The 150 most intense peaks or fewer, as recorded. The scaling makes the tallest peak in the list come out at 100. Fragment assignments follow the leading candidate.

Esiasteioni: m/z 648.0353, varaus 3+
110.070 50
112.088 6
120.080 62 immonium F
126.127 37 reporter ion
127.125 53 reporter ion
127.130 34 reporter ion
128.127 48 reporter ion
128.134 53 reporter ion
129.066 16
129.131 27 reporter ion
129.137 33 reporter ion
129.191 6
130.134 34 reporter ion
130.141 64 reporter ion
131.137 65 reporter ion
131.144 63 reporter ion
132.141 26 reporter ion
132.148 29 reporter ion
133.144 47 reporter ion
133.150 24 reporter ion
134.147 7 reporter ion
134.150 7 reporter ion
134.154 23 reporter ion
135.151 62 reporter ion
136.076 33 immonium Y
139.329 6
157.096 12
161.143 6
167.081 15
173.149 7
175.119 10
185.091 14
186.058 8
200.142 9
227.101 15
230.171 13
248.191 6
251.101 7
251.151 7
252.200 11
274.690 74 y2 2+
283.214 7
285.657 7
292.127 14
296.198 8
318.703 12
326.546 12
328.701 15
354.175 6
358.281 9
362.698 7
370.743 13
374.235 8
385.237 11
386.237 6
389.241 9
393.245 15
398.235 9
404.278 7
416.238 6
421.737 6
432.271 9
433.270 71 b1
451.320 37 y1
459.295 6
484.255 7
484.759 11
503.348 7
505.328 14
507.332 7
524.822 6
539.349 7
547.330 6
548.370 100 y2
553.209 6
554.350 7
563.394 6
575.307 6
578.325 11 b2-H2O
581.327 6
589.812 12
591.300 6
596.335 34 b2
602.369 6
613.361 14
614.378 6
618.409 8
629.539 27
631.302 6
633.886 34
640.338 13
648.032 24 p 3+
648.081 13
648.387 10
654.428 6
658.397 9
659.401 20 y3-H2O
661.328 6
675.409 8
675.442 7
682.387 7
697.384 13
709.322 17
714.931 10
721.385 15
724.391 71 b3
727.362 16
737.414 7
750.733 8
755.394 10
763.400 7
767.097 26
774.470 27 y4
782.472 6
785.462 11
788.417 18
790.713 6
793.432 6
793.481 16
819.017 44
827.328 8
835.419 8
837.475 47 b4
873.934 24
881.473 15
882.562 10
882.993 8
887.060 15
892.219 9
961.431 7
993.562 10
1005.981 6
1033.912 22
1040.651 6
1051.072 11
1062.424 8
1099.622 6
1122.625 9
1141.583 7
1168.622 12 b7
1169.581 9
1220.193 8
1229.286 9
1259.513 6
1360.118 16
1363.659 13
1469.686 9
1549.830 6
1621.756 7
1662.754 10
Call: (tmtpro)-QYQLPSFPEPK(tmtpro)
Match confidence: 0.99
Modifications: a TMTpro tag on the N-terminus and a TMTpro tag on K11 | Precursor error: -0.8 ppm | Intensity explained: 52% | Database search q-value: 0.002 | Protein's organism: Homo sapiens | Precursor neutral mass: 1941.084 Da | Order not shown by the fragments: P5-F7, P8-E9

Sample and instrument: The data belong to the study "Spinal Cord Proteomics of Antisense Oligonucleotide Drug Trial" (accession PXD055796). Origin (species): Homo sapiens. Sample conditions: run type: fraction series; material: spinal cord tissue; extract: high-pH reversed-phase peptide fraction; fraction: 05. The protein sample was treated with trypsin for digestion. Instrument used: Orbitrap Astral. Fragmentation used: HCD.